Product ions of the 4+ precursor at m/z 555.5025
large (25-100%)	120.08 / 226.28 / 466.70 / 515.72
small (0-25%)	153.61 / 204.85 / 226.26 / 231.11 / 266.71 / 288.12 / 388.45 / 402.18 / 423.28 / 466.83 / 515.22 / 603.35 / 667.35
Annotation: 667.35 [y5] | 288.12 [b5(2+)] | 402.18 [b7(2+) +ID] | 466.70 [b8(2+) +E] | 515.22 [b9(2+) +P] | 603.35 [y5-CH4SO] | 120.08 [imm F]
Likeliest peptide: HGHNEIDEPM(ox)FTQPLM(ox)YK
Confidence: highly likely, 90%
Modifications: oxidation on M10 and oxidation on M16
Molecular formula: C97H143N25O31S2
Calculated mass: 2217.9823 Da
Precursor error: -0.6 ppm
Intensity explained: 38%
Bond coverage: 5 of 17
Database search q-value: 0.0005
Organism: Chlamydomonas reinhardtii
Precursor neutral mass: 2217.981 Da
Residues whose order the peaks leave open: H1-E5, I6-D7, M10-Q13, P14-K18

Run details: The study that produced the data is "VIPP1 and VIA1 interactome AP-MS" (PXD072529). Species in the dataset: Synechocystis sp. PCC 6803 and Chlamydomonas reinhardtii. The sample: extract: co-immunoprecipitation eluate, in-gel trypsin digest. The protease here was trypsin. Dissociation method: HCD.